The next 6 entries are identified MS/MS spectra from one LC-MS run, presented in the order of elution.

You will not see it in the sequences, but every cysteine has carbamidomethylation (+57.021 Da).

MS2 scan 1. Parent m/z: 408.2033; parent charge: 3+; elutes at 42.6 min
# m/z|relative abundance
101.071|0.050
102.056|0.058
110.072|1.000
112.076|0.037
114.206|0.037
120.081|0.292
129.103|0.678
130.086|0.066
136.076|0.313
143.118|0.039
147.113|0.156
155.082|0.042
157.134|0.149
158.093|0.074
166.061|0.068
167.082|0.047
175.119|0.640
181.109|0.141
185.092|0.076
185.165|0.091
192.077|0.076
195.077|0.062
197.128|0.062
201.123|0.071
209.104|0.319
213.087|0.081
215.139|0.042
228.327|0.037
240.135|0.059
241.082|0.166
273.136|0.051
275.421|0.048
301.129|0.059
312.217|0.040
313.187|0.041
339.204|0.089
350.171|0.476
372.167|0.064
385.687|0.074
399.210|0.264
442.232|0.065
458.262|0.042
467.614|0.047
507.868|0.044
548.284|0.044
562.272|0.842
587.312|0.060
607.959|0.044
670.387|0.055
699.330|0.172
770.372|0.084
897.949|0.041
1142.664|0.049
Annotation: 101.071 [imm(Q)], 102.056 [imm(E)], 110.072 [imm(H)], 136.076 [imm(Y)], 158.093 [y1-NH3], 175.119 [y1], 181.109 [internal AH-CO], 209.104 [internal AH], 213.087 [a2], 241.082 [b2], 273.136 [internal HY-CO], 301.129 [internal HY], 350.171 [y5++], 372.167 [internal AHY], 385.687 [y6++], 399.210 [y3], 442.232 [y7++], 562.272 [y4], 699.330 [y5], 770.372 [y6]
Proposed peptide: [Gln->pyro-Glu]-QEVLAHYSHR
Chance of being right: 0.99
Precursor error: -0.8 ppm

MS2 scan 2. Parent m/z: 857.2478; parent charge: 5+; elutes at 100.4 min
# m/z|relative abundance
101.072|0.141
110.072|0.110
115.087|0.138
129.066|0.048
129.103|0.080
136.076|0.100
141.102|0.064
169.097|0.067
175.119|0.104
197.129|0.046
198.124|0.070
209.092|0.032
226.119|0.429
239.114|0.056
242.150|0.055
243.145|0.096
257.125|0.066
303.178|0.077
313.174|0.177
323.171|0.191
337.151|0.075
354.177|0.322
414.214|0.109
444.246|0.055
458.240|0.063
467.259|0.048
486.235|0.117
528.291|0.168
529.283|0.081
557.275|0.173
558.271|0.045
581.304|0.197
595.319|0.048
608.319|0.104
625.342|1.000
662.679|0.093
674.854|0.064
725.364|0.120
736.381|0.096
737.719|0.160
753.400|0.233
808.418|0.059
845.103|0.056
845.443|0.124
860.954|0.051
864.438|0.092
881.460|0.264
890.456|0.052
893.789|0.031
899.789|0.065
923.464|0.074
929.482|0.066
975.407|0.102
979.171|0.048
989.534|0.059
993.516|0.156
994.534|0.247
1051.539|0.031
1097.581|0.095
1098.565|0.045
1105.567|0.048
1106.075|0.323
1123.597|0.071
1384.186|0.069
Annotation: 101.072 [imm(Q)], 110.072 [imm(H)], 136.076 [imm(Y)], 141.102 [internal AP-CO], 169.097 [internal AP], 175.119 [y1], 198.124 [internal QP-CO], 226.119 [internal QP], 242.150 [internal LQ], 257.125 [internal QQ], 303.178 [y2], 313.174 [y5++], 323.171 [internal PQP], 354.177 [internal QPQ], 414.214 [y3-NH3], 444.246 [b4], 467.259 [internal PLQQ], 486.235 [internal PPQY], 528.291 [y4], 557.275 [internal PPQYA], 581.304 [b5], 595.319 [internal PQQLQ], 608.319 [y5-NH3], 625.342 [y5], 662.679 [b17+++], 736.381 [y6-NH3], 737.719 [b19+++], 753.400 [y6], 845.103 [b22+++], 845.443 [b22+++ M+1], 860.954 [b15++], 864.438 [y7-NH3], 881.460 [y7], 929.482 [b16++], 979.171 [b26+++], 989.534 [b9], 993.516 [b17++], 994.534 [y8], 1097.581 [b19-NH3++], 1098.565 [y28+++], 1105.567 [y9-NH3], 1106.075 [b19++], 1384.186 [b24++]
Proposed peptide: KLSDHPPTLPLQQHQHQPQPPQYAPAPQQLQQPPQQR
Chance of being right: 0.90
Precursor error: +1.9 ppm

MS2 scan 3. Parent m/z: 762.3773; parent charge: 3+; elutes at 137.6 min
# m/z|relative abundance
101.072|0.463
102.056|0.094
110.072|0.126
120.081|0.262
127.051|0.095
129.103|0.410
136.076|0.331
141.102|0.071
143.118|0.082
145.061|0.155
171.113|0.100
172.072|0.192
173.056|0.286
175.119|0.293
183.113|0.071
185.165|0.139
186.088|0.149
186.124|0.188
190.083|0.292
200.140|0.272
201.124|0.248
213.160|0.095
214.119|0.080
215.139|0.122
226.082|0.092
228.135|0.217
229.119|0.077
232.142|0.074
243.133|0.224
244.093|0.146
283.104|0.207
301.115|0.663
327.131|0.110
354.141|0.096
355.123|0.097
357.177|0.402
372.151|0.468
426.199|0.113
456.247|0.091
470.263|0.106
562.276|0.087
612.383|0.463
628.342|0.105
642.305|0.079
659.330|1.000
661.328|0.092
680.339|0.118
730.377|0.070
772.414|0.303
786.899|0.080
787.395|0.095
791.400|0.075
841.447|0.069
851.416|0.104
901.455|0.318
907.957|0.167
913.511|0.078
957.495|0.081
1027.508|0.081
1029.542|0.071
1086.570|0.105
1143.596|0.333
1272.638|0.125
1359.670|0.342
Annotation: 101.072 [imm(Q)], 102.056 [imm(E)], 143.118 [internal AV-CO], 145.061 [a2], 171.113 [internal AV], 173.056 [b2], 175.119 [y1], 185.165 [internal VL-CO], 186.088 [internal GQ], 186.124 [internal GK], 213.160 [internal VL], 214.119 [internal NV], 215.139 [internal LE-CO], 226.082 [internal EN-H2O], 232.142 [y2], 243.133 [internal LE], 244.093 [internal EN], 283.104 [b3-H2O], 301.115 [b3], 354.141 [b4-H2O], 355.123 [b4-NH3], 357.177 [internal LEN], 372.151 [b4], 456.247 [internal VLEN], 562.276 [y5], 642.305 [y6-NH3], 659.330 [y6], 680.339 [y13++], 772.414 [y7], 786.899 [y15++], 787.395 [y15++ M+1], 851.416 [y16++], 901.455 [y8], 907.957 [y17++], 957.495 [y18++], 1086.570 [y10], 1143.596 [y11], 1272.638 [y12], 1359.670 [y13]
Proposed peptide: DGQAVLENVSEGGKELPGCLGR
Chance of being right: 0.99
Precursor error: -0.7 ppm

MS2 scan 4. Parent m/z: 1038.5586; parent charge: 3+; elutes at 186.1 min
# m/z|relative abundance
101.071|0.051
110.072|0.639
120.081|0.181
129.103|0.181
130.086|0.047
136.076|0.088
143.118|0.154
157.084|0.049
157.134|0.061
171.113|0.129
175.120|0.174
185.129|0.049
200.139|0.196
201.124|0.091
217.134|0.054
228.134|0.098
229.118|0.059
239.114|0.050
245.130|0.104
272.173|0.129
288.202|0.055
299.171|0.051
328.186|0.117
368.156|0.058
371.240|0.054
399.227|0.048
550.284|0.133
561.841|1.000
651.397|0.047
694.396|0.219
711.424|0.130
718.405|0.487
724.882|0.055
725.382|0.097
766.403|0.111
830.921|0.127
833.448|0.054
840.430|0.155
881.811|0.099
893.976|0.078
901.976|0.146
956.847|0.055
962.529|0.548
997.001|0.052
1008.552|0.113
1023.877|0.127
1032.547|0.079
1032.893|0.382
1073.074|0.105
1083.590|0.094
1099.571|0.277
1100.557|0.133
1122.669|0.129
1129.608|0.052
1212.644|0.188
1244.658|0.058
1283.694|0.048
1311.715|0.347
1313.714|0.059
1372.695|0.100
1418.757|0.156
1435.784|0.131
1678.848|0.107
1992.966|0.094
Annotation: 101.071 [imm(Q)], 110.072 [imm(H)], 143.118 [internal VA-CO], 171.113 [internal VA], 175.120 [y1], 201.124 [a2], 229.118 [b2], 239.114 [internal HT], 272.173 [y2], 299.171 [internal VAQ], 368.156 [internal HTE], 371.240 [y3], 550.284 [b9++], 561.841 [y10++], 694.396 [y6-NH3], 711.424 [y6], 718.405 [y13++], 724.882 [b12++], 725.382 [b12++ M+1], 766.403 [b13-H2O++], 830.921 [b14-H2O++], 833.448 [y15++], 901.976 [y16++], 1032.547 [precursor-H2O+++], 1032.893 [precursor-NH3+++], 1099.571 [b9], 1122.669 [y10], 1212.644 [b10], 1311.715 [b11], 1313.714 [y23-NH3++], 1418.757 [y13-NH3], 1435.784 [y13], 1678.848 [b14]
Proposed peptide: LDLERETIELVHTEPTDVAQLPSRVPR
Chance of being right: 0.90
Precursor error: +0.7 ppm

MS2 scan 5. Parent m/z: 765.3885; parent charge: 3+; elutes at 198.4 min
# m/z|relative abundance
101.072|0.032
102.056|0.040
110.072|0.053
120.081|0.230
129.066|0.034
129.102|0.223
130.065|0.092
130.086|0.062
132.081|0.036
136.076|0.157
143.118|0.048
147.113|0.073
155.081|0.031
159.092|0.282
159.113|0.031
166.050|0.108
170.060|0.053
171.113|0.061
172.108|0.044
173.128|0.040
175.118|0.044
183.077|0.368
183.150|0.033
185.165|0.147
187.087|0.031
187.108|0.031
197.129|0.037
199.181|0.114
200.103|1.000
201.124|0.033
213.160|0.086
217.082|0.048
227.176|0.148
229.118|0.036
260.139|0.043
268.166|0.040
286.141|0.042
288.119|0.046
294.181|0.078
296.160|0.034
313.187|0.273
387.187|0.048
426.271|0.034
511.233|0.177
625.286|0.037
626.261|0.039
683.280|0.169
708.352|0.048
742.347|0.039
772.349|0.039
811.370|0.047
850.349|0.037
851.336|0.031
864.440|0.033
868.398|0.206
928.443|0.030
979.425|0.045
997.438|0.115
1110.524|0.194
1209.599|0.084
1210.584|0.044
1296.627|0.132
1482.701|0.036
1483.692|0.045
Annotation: 101.072 [imm(Q)], 102.056 [imm(E)], 120.081 [imm(F)], 129.102 [y1-H2O], 130.086 [y1-NH3], 143.118 [internal VA-CO], 147.113 [y1], 159.092 [imm(W)], 159.113 [internal SV-CO], 171.113 [internal VA], 172.108 [a2], 183.077 [b2-NH3], 185.165 [internal LV-CO], 187.108 [internal SV], 199.181 [internal IL-CO], 200.103 [b2], 213.160 [internal LV], 217.082 [internal DT], 227.176 [internal IL], 286.141 [internal VAD], 288.119 [internal ADT], 294.181 [y2], 296.160 [b3-NH3], 313.187 [b3], 387.187 [internal VADT], 426.271 [b4], 511.233 [y4], 626.261 [y5], 683.280 [y6], 811.370 [y7], 868.398 [y8], 979.425 [y9-H2O], 997.438 [y9], 1110.524 [y10], 1209.599 [y11], 1296.627 [y12], 1482.701 [y13], 1483.692 [y13 M+1]
Proposed peptide: AQILVADTWSVLEGKGDGCFK
Chance of being right: 0.99
Precursor error: +1.0 ppm

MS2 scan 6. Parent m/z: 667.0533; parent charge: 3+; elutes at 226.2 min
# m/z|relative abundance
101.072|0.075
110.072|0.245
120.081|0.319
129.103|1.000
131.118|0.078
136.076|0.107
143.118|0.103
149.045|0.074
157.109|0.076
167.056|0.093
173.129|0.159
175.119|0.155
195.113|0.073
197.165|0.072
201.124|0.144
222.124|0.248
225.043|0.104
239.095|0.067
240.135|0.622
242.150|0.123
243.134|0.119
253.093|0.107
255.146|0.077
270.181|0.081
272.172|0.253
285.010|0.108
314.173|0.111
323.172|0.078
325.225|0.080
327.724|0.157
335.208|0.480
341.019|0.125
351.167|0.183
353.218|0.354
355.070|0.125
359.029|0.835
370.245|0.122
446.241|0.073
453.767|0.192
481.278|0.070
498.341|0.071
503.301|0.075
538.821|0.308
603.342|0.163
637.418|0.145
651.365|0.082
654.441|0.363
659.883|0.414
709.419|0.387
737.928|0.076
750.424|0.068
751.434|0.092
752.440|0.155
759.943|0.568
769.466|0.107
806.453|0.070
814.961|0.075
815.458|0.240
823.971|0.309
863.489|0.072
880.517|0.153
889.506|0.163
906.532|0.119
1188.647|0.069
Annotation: 101.072 [imm(Q)], 110.072 [imm(H)], 157.109 [y1-H2O], 173.129 [internal TV-CO], 175.119 [y1], 201.124 [internal TV], 222.124 [b2-H2O], 240.135 [b2], 242.150 [internal LQ], 243.134 [internal LE], 253.093 [internal HD], 255.146 [y2-NH3], 272.172 [y2], 314.173 [internal LEA], 325.225 [a3], 327.724 [y5++], 335.208 [b3-H2O], 353.218 [b3], 370.245 [internal KLQ], 453.767 [y7++], 481.278 [b4], 503.301 [y8++], 538.821 [y9++], 603.342 [y10++], 637.418 [y5-NH3], 651.365 [y11-NH3++], 654.441 [y5], 659.883 [y11++], 709.419 [y12++], 751.434 [y13-NH3++], 752.440 [y6-NH3], 759.943 [y13++], 769.466 [y6], 814.961 [y14-H2O++], 815.458 [y14-NH3++], 823.971 [y14++], 880.517 [y15++], 889.506 [y7-NH3], 906.532 [y7], 1188.647 [y10-NH3]
Proposed peptide: [Gln->pyro-Glu]-QKLQTVLEAVHDLLRPR
Chance of being right: 0.99
Precursor error: +0.3 ppm

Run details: Sample species: Homo sapiens. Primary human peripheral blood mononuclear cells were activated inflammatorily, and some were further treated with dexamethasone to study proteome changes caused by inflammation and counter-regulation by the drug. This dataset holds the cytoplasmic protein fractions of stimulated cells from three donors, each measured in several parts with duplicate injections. Recorded for this sample: material: peripheral blood mononuclear cells; treatment: inflammatory stimulation; extract: cytoplasmic protein fraction; method: Q Exactive, shotgun LC-MS/MS. For digestion, trypsin was used. The technique used to fragment the peptides was HCD.